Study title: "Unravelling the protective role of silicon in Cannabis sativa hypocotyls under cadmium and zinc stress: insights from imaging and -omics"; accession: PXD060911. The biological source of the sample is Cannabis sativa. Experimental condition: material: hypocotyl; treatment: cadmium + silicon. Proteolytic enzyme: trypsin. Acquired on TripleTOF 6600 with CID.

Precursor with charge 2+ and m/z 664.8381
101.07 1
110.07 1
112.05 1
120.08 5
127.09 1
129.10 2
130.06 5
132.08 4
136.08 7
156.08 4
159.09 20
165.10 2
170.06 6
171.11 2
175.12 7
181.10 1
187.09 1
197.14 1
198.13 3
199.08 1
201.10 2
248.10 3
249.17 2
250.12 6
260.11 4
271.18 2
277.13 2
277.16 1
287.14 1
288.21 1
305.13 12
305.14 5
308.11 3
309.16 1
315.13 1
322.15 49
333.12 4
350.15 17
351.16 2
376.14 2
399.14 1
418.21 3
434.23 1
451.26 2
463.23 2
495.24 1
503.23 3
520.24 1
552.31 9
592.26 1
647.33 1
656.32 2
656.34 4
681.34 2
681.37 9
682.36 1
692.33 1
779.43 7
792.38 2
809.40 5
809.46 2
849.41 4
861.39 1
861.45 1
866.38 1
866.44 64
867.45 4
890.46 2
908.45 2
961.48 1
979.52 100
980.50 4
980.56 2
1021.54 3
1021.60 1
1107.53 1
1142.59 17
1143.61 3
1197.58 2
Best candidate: WYLGQETYLR
Assignment confidence: confident
Modifications: none
Chemical formula: C63H89N15O17
Error: +4.2 ppm
Precursor neutral mass: 1327.662 Da
Peak annotations:
y1 175.12
y2 288.21
y3 451.26
y4 552.31
y5 681.37
y6 809.40
y7 866.44
y8 979.52
y9 1142.59
b2 350.15
b3 463.23
y3-NH3 434.23
y6-NH3 792.38
y7-NH3 849.41
b7-NH3 861.39
a2 322.15
parent-NH3^2 656.32
int LG 171.11
int GQE 315.13
Q immonium 101.07
Y immonium 136.08
W immonium 159.09